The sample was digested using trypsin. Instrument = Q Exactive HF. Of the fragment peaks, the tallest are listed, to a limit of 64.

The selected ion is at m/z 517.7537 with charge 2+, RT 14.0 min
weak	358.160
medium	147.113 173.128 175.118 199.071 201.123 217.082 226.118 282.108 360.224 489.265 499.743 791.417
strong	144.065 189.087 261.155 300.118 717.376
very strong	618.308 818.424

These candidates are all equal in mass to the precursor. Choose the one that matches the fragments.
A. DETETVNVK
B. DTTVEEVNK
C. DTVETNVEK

B, peptide DTTVEEVNK. The b and y ions that match come to 2 for A, 8 for B and 4 for C.

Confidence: 0.99
Assigned peaks: {"y1": 147.113, "y2": 261.155, "y3": 360.224, "y4": 489.265, "y5": 618.308, "y6": 717.376, "y7": 818.424, "b2": 217.082, "b2-H2O": 199.071, "b3-H2O": 300.118, "a2": 189.087, "internal-TV-CO": 173.128, "internal-TV": 201.123, "internal-VEE": 358.160}